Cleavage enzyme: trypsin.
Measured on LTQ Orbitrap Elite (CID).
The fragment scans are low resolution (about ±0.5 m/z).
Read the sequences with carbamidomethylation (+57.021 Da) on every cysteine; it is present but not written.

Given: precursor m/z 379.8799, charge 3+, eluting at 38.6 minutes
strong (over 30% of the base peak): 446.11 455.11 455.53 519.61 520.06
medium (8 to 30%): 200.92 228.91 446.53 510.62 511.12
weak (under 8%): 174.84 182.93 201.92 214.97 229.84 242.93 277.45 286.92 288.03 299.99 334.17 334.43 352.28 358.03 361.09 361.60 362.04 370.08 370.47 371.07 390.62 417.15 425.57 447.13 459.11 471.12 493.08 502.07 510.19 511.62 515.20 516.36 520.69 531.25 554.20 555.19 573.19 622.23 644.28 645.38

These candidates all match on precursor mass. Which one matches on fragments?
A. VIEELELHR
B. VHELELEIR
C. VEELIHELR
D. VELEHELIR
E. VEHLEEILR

C (VEELIHELR).

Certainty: secure
Labelled peaks:
a2: 200.92
b2: 228.91
y4 2+: 277.45
y2: 288.03
y5 2+: 334.17
y6 2+: 390.62
y3: 417.15
y7-H2O 2+ or y7-NH3 2+: 446.53
y7 2+: 455.11
y8-H2O 2+: 510.62
y8 2+: 519.61
y4: 554.20
y4 M+1: 555.19